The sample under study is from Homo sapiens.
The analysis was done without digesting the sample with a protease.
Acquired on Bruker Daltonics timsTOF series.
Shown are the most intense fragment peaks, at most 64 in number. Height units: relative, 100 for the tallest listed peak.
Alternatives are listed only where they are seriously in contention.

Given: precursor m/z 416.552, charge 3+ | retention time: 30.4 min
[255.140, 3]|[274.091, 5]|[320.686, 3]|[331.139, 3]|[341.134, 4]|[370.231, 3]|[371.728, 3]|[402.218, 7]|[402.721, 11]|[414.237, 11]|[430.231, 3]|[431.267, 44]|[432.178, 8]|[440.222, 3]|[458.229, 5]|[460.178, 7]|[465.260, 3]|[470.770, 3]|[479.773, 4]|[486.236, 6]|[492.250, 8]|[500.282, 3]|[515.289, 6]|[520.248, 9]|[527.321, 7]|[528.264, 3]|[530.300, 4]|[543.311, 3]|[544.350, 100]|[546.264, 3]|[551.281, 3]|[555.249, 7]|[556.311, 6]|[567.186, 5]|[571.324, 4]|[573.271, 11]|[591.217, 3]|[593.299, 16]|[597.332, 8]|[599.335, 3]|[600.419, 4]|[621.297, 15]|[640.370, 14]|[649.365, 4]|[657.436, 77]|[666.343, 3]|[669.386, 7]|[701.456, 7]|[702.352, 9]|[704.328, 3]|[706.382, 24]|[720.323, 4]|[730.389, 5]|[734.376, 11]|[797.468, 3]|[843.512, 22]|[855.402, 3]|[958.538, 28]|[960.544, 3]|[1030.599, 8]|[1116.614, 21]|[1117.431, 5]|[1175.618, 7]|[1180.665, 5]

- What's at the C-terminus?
  R, that is, arginine.

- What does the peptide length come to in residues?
  The peptide is 11 residues long.

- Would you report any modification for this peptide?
  No modification to report.

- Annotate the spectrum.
  y(4) = 431.27, y(5) = 544.35, y(6) = 657.44, y(7) = 843.51, y(8) = 958.54, y(8)²⁺ = 479.77, y(9)²⁺ = 515.29, y(10) = 1116.61, b(5) = 591.22, y(4)-NH3 = 414.24, y(5)-NH3 = 527.32, y(8)-H2O²⁺ = 470.77, b(10)-H2O²⁺ = 528.26, int. SADW = 460.18, int. ADWL = 486.24

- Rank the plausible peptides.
  #1 MSADWLIGKAR	very high, 99%

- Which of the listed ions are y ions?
  y4, y5, y6, y7, y8, y9 and y10.

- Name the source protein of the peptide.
  LHFPL tetraspan subfamily member 2 protein (LHFPL2, Q6ZUX7), residues 29 to 39.

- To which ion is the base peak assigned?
  mz=544.350; ion=y(5); description=the last 5 residues (IGKAR), charge 1+